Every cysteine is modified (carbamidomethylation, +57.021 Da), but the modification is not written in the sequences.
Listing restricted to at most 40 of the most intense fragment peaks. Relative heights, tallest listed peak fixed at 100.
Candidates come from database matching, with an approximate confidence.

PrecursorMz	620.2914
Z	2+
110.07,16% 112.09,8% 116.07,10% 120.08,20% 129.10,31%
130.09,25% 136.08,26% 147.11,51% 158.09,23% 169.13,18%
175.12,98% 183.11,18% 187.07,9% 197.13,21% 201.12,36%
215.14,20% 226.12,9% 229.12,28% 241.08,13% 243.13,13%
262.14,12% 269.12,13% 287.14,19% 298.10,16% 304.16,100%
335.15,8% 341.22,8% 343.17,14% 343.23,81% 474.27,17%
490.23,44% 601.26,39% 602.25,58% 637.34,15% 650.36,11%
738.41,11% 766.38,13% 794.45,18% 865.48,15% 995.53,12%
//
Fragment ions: 147.11 is y1 | 343.23 is y3 | 474.27 is y4 | 637.34 is y5 | 766.38 is y6 | 229.12 is b2 | 129.10 is y1-H2O | 130.09 is y1-NH3 | 201.12 is a2 | 136.08 is imm. Y
Leading candidate: LDNMEYMPVK
Reliability: 99%
Other candidates: none close
Monoisotopic mass: 1238.5675 Da
Bond coverage: 6 of 9
Protein match: SURF1-like protein (LOC118269221, A0A9R0D523)
Position in protein: 111-120
Protein's organism: Spodoptera frugiperda
Observed mass: 1238.568 Da
Stretches of unproven order: L1-D2, N3-M4, P8-V9

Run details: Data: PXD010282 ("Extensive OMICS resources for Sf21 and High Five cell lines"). Organisms in this study: Spodoptera frugiperda and Trichoplusia ni. The sample: strain: Sf21; material: cells; extract: tryptic peptides, high pH reversed-phase prefractionated; method: MaxQuant Andromeda peak list, HCD FTMS. Proteolysis: trypsin. These are deconvoluted peaks, so an ion of higher charge, the precursor included, can appear at its 1+ m/z.